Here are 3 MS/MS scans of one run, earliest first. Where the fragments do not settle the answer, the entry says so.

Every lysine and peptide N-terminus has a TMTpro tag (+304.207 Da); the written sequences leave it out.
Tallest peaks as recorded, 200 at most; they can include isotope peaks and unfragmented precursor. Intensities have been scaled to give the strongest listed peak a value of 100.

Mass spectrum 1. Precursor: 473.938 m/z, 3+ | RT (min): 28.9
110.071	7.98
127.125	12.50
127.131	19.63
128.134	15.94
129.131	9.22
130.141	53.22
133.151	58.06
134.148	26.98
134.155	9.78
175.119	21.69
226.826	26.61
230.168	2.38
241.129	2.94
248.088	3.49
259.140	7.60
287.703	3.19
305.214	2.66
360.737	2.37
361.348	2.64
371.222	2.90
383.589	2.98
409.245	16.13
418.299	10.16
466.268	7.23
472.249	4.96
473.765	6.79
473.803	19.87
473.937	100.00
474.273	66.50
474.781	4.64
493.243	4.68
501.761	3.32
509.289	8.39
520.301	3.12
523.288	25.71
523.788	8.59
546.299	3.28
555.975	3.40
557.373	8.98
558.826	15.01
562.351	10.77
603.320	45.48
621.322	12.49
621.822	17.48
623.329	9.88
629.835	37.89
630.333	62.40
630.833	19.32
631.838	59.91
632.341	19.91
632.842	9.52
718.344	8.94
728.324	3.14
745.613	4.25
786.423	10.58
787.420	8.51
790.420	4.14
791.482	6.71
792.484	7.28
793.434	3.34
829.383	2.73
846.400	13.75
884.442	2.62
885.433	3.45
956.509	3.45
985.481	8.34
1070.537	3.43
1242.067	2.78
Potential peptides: {"IRQN[Deamidated]GGNVTR": "firm, 99%"}
Modified residues: deamidation on N4; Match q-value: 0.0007; Precursor neutral mass: 1418.792 Da
Ions assigned: 127.125: reporter, 127.131: reporter, 128.134: reporter, 129.131: reporter, 130.141: reporter, 133.151: reporter, 134.148: reporter, 134.155: reporter, 175.119: y1, 259.140: y2-NH3, 287.703: b2(2+), 305.214: whole tag, 409.245: b4(2+), 418.299: b1, 466.268: b6(2+), 472.249: y4-NH3, 473.937: p(3+), 474.273: p(3+) isotope, 493.243: y9-NH3(2+), 501.761: y9(2+), 523.288: b7(2+), 523.788: b7(2+) isotope, 546.299: y5, 557.373: b2-NH3, 603.320: y6, 718.344: y7, 829.383: y8-NH3, 846.400: y8, 985.481: y9-NH3

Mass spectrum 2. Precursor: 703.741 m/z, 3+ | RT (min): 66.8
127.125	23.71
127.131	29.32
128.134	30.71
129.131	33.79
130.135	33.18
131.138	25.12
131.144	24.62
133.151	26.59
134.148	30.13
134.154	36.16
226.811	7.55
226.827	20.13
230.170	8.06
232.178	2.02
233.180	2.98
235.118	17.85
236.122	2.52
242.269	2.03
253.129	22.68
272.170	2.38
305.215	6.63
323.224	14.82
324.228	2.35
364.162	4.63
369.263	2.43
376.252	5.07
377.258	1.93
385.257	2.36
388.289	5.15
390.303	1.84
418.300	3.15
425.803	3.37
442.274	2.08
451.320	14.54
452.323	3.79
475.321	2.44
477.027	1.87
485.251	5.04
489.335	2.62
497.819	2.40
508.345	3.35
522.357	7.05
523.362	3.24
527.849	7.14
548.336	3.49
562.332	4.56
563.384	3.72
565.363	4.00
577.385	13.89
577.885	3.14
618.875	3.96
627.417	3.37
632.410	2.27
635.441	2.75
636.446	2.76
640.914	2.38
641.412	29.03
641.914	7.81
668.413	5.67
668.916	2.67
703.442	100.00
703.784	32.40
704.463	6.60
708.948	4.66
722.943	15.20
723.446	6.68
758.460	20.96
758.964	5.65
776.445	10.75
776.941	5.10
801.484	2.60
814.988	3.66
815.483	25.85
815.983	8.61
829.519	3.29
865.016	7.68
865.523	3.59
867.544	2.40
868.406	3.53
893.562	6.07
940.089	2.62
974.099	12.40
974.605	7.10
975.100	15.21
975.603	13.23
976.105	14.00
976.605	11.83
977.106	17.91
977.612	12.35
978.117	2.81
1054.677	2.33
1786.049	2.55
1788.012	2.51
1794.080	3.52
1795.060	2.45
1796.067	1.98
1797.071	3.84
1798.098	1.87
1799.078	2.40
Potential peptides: {"KLFGVQYANVQPH": "firm, 99%"}
Modified residues: only the fixed ones; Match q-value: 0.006; Precursor neutral mass: 2108.201 Da
Ions assigned: 127.125: reporter, 127.131: reporter, 128.134: reporter, 129.131: reporter, 130.135: reporter, 131.138: reporter, 131.144: reporter, 133.151: reporter, 134.148: reporter, 134.154: reporter, 235.118: y2-H2O, 236.122: y2-H2O isotope, 253.129: y2, 305.215: whole tag, 364.162: y3-NH3, 369.263: b1(2+), 425.803: b2(2+), 527.849: b4(2+), 577.385: b5(2+), 577.885: b5(2+) isotope, 632.410: b6-H2O(2+), 641.412: b6(2+), 641.914: b6(2+) isotope, 722.943: b7(2+), 723.446: b7(2+) isotope, 758.460: b8(2+), 758.964: b8(2+) isotope, 815.483: b9(2+), 815.983: b9(2+) isotope, 865.016: b10(2+), 865.523: b10(2+) isotope

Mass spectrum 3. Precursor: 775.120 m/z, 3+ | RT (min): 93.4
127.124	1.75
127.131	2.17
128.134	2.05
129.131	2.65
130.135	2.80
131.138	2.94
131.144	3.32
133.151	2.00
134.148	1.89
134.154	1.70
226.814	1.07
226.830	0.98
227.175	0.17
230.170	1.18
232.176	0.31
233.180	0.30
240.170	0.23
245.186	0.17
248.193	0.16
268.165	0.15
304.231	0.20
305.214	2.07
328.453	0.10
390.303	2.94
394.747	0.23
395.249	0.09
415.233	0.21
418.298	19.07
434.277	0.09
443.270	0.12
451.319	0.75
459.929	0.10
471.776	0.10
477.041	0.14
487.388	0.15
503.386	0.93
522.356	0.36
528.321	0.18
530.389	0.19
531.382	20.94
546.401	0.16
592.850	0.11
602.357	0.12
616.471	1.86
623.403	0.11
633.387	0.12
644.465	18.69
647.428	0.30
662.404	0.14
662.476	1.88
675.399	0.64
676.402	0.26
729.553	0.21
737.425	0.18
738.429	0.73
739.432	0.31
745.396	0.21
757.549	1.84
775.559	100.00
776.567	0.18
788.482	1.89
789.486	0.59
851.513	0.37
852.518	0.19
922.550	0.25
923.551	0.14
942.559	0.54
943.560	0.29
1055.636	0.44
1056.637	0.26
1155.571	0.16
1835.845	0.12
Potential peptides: {"IQELPGIFAQALS[Formyl]TAK": "tentative, 55%", "IQELPGIFAQALST[Formyl]AK": "speculative, 35%"}
Precursor neutral mass: 2322.338 Da
Ions assigned for the leading candidate: 127.124: reporter, 127.131: reporter, 128.134: reporter, 129.131: reporter, 130.135: reporter, 131.138: reporter, 131.144: reporter, 133.151: reporter, 134.148: reporter, 134.154: reporter, 268.165: LPG internal, 305.214: whole tag, 390.303: a1, 415.233: PGIF internal, 418.298: b1, 451.319: y1, 522.356: y2, 623.403: y3, 675.399: b3, 676.402: b3 isotope, 738.429: y4, 739.432: y4 isotope, 788.482: b4, 789.486: b4 isotope, 851.513: y5, 852.518: y5 isotope, 922.550: y6, 923.551: y6 isotope, 942.559: b6, 943.560: b6 isotope, 1055.636: b7, 1056.637: b7 isotope

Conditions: Digested with trypsin. Acquisition instrument: Orbitrap Fusion Lumos.